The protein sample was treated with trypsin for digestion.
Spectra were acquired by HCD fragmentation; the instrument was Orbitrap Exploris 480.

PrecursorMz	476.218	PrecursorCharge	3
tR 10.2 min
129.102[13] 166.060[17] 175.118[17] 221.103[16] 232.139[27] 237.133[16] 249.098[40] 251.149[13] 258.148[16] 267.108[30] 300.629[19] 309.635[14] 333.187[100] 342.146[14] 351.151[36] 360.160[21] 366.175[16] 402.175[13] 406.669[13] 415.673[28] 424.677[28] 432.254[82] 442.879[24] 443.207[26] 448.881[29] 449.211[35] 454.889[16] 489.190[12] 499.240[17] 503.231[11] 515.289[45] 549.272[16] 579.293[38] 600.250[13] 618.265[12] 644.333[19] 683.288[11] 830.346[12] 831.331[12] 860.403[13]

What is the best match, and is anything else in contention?
EHVHDTEM(ox)VTGR, 0.99

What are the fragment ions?
- 175.118: y1
- 232.139: y2
- 333.187: y3
- 432.254: y4
- 579.293: y5
- 267.108: b2
- 366.175: b3
- 503.231: b4
- 618.265: b5
- 309.635: b5²⁺
- 360.160: b6²⁺
- 424.677: b7²⁺
- 515.289: y5-CH4SO
- 644.333: y6-CH4SO
- 860.403: y8-CH4SO
- 249.098: b2-H2O
- 600.250: b5-H2O
- 300.629: b5-H2O²⁺
- 351.151: b6-H2O²⁺
- 830.346: b7-H2O
- 415.673: b7-H2O²⁺
- 489.190: b8-H2O²⁺
- 237.133: internal HV